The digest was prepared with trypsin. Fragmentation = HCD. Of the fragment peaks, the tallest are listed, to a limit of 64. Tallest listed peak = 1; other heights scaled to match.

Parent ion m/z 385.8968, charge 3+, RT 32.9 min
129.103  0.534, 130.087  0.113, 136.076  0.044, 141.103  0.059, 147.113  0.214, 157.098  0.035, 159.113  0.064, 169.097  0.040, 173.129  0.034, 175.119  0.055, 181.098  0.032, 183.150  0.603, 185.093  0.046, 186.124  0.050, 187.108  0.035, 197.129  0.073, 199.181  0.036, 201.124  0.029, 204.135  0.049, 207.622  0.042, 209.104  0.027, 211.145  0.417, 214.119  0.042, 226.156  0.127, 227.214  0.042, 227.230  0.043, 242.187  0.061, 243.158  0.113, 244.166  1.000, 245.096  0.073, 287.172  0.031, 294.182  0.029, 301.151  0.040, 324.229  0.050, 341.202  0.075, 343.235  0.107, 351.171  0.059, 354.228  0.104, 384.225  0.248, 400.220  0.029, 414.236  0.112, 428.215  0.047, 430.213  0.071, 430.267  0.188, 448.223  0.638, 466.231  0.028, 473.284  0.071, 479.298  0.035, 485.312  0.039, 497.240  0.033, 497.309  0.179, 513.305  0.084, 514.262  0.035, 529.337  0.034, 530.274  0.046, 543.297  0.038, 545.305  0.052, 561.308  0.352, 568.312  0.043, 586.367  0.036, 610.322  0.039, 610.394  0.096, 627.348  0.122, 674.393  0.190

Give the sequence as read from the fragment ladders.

At charge 3+, a precursor m/z of 385.8968 gives a neutral mass of 1154.669 Da.

From the C-terminus, the y series, with water plus one proton (19.018) as its origin:
y1 147.113: +128.095 = K
y2 244.166: +97.053 = P
y3 343.235: +99.069 = V
y4 430.267: +87.032 = S
y5 529.337: +99.070 = V
Delta (MH+ - last y): 626.34 = a gap, not read here

Series: b; read from: N-terminus; start: a proton (1.007):
b2 242.187: +241.180 = tentatively K + L/I, order unknown
b4 414.236: +172.049 = tentatively D + G, order unknown
b5 513.305: +99.069 = V
b6 627.348: +114.043 = N

Result: [gap 241.180][gap 172.049]VNVSVPK, incomplete where a mass is shown.

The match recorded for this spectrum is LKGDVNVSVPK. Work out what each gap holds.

241.180 Da is LK, whose residues add up to 241.179.
172.049 Da is GD, whose residues add up to 172.048.
Calculated mass 1154.666 Da; observed 1154.669 Da.

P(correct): 99%
Peaks accounted for: 129.103 y1-18 | 130.087 y1-17 | 141.103 b3-18^2 | 147.113 y1 | 207.622 b4^2 | 226.156 y2-18 | 242.187 b2 | 244.166 y2 | 301.151 internal KGD | 343.235 y3 | 400.220 internal KGDV | 414.236 b4 | 428.215 internal DVNV | 430.267 y4 | 485.312 a5 | 513.305 b5 | 529.337 y5 | 610.322 b6-17 | 627.348 b6